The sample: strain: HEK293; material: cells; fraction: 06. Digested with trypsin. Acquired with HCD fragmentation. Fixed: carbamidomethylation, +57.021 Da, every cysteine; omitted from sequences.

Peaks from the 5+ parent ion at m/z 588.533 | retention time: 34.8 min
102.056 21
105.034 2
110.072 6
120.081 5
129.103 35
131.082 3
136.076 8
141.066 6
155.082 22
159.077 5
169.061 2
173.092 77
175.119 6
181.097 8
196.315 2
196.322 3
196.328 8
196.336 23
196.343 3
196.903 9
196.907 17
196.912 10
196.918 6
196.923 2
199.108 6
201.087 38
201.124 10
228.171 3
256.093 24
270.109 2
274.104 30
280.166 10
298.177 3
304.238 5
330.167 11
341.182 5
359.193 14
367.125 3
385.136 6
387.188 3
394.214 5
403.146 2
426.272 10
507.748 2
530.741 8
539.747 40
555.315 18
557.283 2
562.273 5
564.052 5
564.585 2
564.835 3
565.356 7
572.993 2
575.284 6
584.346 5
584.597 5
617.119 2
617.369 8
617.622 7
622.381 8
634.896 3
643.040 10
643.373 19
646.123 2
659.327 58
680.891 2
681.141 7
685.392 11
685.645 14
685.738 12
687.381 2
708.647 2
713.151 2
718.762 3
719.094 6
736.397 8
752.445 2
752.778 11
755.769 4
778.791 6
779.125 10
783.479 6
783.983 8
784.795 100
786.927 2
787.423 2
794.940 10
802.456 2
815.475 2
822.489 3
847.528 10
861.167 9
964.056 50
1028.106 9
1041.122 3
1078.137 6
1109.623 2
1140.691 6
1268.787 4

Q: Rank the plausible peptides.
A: {"AEGTDIPTVKPLKPRPEPPKKPSNWR": "99%"}

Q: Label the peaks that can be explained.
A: 102.056: imm(E), 131.082: internal GT-CO, 141.066: internal GT-H2O, 159.077: internal GT, 173.092: a2+, 175.119: y1+, 181.097: internal PT-H2O, 199.108: internal PT, 201.087: b2+, 201.124: internal TV, 228.171: internal VK, 256.093: internal GTD-H2O, 274.104: internal GTD, 280.166: internal PTV-H2O, 298.177: internal PTV, 330.167: y5++, 387.188: internal GTDI, 394.214: y6++, 403.146: internal EGTD, 426.272: internal PTVK, 555.315: y9++, 562.273: y4+, 572.993: y14+++, 643.040: y16+++, 643.373: y16+++ isotope, 659.327: y5+, 685.738: y17+++, 718.762: y18+++, 719.094: y18+++ isotope, 752.445: y19+++, 784.795: y20+++, 787.423: y6+, 794.940: y13++, 802.456: b15++, 822.489: y21+++, 964.056: y16++, 1028.106: y17++, 1109.623: y9+

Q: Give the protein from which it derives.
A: Zinc finger C2HC domain-containing protein 1A (ZC2HC1A, Q96GY0), residues 56 to 81.

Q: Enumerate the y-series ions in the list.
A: y1, y4, y5, y6, y9, y13, y14, y16, y17, y18, y19, y20 and y21.

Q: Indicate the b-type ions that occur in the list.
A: b2 and b15.